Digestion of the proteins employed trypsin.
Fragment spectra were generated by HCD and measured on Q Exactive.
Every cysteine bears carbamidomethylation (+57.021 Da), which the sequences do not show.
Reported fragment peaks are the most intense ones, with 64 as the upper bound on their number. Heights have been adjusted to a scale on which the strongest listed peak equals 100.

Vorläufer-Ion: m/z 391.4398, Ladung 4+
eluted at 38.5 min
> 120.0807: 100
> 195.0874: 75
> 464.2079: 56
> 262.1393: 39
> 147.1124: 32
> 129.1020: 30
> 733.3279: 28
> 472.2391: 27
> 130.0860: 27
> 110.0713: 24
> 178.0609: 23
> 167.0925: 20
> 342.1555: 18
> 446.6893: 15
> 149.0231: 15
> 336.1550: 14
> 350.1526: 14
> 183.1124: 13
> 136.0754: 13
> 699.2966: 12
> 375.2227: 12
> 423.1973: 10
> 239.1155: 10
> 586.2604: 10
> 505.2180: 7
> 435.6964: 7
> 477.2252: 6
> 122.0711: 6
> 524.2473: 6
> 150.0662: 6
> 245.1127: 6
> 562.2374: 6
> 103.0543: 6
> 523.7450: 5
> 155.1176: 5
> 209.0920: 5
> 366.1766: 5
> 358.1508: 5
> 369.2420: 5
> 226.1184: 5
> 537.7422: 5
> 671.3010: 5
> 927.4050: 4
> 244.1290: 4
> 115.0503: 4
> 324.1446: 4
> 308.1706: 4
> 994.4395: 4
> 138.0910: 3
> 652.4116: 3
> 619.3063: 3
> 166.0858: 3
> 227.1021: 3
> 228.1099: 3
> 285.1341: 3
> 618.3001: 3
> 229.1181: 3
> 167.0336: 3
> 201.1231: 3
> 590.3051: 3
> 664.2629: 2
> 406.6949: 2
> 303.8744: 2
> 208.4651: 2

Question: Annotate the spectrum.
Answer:
147.1124  y1
262.1393  y2
375.2227  y3
195.0874  b2
342.1555  b3
505.2180  b4
562.2374  b5
699.2966  b6
350.1526  b6++
406.6949  b7++
927.4050  b8
464.2079  b8++
537.7422  b9++
129.1020  y1-H2O
130.0860  y1-NH3
244.1290  y2-H2O
245.1127  y2-NH3
472.2391  y4-NH3
619.3063  y5-NH3
324.1446  b3-H2O
167.0925  a2
477.2252  a4
671.3010  a6
201.1231  internal LD-CO
229.1181  internal LD
285.1341  internal HF
308.1706  internal GHL
358.1508  internal YGH
366.1766  internal HLD
423.1973  internal GHLD
110.0713  imm. H
120.0807  imm. F
136.0754  imm. Y

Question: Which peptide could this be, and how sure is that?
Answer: GHFYGHLDFNLDK (99%)